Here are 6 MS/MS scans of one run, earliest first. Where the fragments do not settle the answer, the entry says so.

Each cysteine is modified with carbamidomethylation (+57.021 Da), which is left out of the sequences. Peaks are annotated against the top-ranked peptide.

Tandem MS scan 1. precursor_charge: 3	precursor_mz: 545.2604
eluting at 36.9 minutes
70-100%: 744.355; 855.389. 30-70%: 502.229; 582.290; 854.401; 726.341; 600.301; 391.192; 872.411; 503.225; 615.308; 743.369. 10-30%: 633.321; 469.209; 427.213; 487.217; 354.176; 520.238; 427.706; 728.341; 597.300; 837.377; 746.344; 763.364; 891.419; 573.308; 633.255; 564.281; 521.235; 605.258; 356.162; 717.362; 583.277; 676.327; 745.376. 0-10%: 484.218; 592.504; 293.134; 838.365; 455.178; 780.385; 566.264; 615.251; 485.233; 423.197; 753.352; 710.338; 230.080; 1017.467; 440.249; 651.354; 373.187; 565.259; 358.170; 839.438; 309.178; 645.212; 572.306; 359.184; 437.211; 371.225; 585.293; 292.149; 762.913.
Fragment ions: no ion series assigned
Ranked matches: unassigned

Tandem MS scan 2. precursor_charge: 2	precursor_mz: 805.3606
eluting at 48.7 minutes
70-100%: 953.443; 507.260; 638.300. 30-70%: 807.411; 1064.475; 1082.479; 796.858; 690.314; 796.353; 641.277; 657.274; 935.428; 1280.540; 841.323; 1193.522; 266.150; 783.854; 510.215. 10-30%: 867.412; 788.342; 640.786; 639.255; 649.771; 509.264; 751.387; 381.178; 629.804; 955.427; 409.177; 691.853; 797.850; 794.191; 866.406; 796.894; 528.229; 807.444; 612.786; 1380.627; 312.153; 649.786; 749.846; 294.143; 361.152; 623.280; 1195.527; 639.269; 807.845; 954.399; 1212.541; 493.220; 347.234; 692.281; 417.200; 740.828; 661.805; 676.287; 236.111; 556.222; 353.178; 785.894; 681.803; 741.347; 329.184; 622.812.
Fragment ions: 347.234 (y3), 507.260 (y4), 638.300 (y5), 751.387 (y6), 866.406 (y7), 953.443 (y8), 1082.479 (y9), 649.786 (y11++), 749.846 (y13++), 312.153 (b3), 528.229 (b5), 657.274 (b6), 935.428 (y8-H2O), 1064.475 (y9-H2O), 1193.522 (y10-H2O), 1280.540 (y11-H2O), 640.786 (y11-H2O++), 641.277 (y11-NH3++), 1380.627 (y12-NH3), 690.314 (y12-H2O++), 740.828 (y13-H2O++), 294.143 (b3-H2O), 381.178 (b4-H2O), 510.215 (b5-H2O), 639.269 (b6-H2O), 841.323 (b8-H2O), 954.399 (b9-H2O), 796.353 (precursor-H2O++), 796.858 (precursor-NH3++), 361.152 (int(CLS)), 417.200 (int(TVSE))
Ranked matches:
1. [Glu->pyro-Glu]-ETVSEESDIMCLSK [moderate]

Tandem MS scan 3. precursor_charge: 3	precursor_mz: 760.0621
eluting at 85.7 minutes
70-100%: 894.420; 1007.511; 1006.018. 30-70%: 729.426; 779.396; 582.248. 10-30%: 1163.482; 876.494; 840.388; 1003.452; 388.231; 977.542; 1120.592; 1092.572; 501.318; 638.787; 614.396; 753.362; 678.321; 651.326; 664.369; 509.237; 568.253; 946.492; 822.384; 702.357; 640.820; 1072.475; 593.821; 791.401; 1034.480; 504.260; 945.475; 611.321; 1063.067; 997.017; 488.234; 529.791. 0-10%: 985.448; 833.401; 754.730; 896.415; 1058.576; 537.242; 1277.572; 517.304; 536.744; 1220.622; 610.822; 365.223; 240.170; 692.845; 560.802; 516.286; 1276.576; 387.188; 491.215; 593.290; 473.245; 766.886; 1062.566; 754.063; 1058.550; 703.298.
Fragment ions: 388.231 (y3), 501.318 (y4), 614.396 (y5), 729.426 (y6), 876.494 (y7), 977.542 (y8), 1092.572 (y9), 1220.622 (y10), 610.822 (y10++), 1006.018 (y17++), 1062.566 (y18++), 365.223 (b4), 945.475 (b9), 473.245 (b9++), 1058.550 (b10), 529.791 (b10++), 593.821 (b11++), 651.326 (b12++), 997.017 (y17-H2O++), 692.845 (b13-H2O++), 766.886 (b14-NH3++), 240.170 (a3), 754.063 (precursor-H2O+++), 678.321 (int(PAEH[Oxidation]QV)), 611.321 (y10++ isotope), 1063.067 (y18++ isotope)
Ranked matches:
1. GPIPAEH[Oxidation]QVIQDTFDLLVNR [very low]
2. GPIP[Oxidation]AEHQVIQDTFDLLVNR [very low]
Positional isomers that this scan does not fully resolve.

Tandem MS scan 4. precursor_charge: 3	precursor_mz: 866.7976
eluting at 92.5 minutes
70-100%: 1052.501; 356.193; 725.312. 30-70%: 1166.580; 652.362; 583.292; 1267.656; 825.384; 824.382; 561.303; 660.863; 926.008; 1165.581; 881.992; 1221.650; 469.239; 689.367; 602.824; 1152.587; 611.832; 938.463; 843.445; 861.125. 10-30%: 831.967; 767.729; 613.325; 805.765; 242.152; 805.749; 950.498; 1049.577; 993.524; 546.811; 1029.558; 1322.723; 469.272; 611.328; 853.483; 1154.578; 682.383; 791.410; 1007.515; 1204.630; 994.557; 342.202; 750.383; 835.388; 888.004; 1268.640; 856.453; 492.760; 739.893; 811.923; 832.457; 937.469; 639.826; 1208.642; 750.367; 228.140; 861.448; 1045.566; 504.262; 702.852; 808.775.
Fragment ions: 725.312 (y6), 824.382 (y7), 937.469 (y8), 469.239 (y8++), 1052.501 (y9), 1165.581 (y10), 583.292 (y10++), 639.826 (y11++), 689.367 (y12++), 739.893 (y13++), 993.524 (y18++), 767.729 (y21+++), 613.325 (b6), 750.383 (b7), 950.498 (b9), 1007.515 (b10), 504.262 (b10++), 1221.650 (b12), 611.328 (b12++), 660.863 (b13++), 888.004 (b17++), 1049.577 (b20++), 861.125 (precursor-NH3+++), 342.202 (int(LID)), 825.384 (y7 isotope), 1166.580 (y10 isotope)
Ranked matches:
1. ALIDEAHSLGLTVLLDLVHSHGCK [moderate]

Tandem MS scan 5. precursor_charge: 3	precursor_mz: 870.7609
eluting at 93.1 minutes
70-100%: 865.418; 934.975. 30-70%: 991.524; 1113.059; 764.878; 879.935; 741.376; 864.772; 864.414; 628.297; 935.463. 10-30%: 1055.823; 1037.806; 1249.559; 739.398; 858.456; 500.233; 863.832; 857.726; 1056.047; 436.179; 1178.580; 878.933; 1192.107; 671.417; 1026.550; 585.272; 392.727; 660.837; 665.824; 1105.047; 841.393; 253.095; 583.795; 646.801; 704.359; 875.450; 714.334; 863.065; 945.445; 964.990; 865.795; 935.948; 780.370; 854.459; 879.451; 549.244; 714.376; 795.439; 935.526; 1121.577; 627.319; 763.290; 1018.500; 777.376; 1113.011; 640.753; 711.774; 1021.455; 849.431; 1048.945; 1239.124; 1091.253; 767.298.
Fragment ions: no ion series assigned
Ranked matches: no reliable match

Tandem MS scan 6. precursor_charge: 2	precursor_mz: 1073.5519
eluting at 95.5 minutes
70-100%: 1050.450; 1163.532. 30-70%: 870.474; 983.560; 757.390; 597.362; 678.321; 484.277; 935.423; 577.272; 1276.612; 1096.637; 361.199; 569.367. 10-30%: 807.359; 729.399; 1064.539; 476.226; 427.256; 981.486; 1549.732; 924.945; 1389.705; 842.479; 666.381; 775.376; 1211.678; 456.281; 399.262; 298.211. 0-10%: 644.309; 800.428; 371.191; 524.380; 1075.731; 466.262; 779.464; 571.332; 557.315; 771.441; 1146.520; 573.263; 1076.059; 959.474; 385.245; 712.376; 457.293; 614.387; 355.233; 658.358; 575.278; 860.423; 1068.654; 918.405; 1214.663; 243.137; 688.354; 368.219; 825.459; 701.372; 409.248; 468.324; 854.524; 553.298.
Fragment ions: 577.272 (y4), 678.321 (y5), 807.359 (y6), 935.423 (y7), 1050.450 (y8), 1163.532 (y9), 1276.612 (y10), 1389.705 (y11), 1549.732 (y12), 775.376 (y12++), 860.423 (y14++), 924.945 (y15++), 981.486 (y16++), 298.211 (b3), 427.256 (b4), 484.277 (b5), 597.362 (b6), 757.390 (b7), 870.474 (b8), 983.560 (b9), 1096.637 (b10), 1211.678 (b11), 918.405 (y7-NH3), 1146.520 (y9-NH3), 573.263 (y9-H2O++), 409.248 (b4-H2O), 466.262 (b5-H2O), 399.262 (a4), 456.281 (a5), 569.367 (a6), 729.399 (a7), 1068.654 (a10), 1064.539 (precursor-H2O++), 243.137 (int(LE))
Ranked matches:
1. LALEGICLLLDQETT[Formyl]DWK [moderate]

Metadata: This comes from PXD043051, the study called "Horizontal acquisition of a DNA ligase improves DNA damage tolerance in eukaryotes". Material from Adineta vaga was analysed. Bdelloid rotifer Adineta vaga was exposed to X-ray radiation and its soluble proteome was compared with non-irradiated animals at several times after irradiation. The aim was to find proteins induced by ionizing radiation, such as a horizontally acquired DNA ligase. Experimental condition: material: whole animal soluble protein extract. Protein cleavage by trypsin. Spectrometer: timsTOF Pro.